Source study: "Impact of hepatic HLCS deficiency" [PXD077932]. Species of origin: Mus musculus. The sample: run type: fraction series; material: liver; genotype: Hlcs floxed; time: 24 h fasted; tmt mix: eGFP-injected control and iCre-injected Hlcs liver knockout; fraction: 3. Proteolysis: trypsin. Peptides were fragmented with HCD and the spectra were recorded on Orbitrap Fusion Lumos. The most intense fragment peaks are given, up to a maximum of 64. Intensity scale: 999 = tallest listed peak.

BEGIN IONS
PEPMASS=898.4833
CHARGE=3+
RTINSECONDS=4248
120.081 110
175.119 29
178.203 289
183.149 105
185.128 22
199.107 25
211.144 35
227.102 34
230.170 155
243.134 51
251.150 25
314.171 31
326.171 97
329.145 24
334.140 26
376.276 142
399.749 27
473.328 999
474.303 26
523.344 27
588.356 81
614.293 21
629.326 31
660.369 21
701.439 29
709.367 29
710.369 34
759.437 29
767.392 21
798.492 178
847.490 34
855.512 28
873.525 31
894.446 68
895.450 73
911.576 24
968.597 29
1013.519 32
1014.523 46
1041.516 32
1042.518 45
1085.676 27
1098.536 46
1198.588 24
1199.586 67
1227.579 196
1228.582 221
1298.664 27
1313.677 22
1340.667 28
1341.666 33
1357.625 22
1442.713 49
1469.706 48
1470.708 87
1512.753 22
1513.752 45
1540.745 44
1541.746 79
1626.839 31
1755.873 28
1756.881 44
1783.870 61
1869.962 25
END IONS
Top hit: IREYFGQFGEIEAIELPIDPK(+229.16) [99%]
Modifications: a TMT 6/10/11-plex tag on K21; Elemental formula: C123[13C]4H194N27[15N]O36; Monoisotopic mass: 2692.4315 Da; Mass error: -1.3 ppm; Share of listed intensity explained: 71%; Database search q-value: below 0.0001; Taxon: Mus musculus; Observed mass: 2692.428 Da; Order taken from the database: I1-F5, G6-Q7, I14-E15
Fragment matches: 473.33 is y2 | 1228.58 is b10 isotope | 1227.58 is b10 | 798.49 is y5 | 230.17 is cleaved tag | 376.28 is y1 | 120.08 is Imm-F | 183.15 is int LP-CO | 326.17 is int PID | 588.36 is y3 | 1541.75 is b13 isotope | 895.45 is b7 isotope | 894.45 is b7 | 1199.59 is a10 | 243.13 is int EI | 1469.71 is b12 | 1098.54 is b9 | 1540.75 is b13 | 211.14 is int LP | 1341.67 is b11 isotope | 1013.52 is a8 | 1041.52 is b8 | 314.17 is int IEA | 701.44 is y4 | 709.37 is b5 | 1340.67 is b11 | 399.75 is y5++ | 334.14 is int FGE | 911.58 is y6 | 1512.75 is a13 | 185.13 is int AI | 614.29 is b10++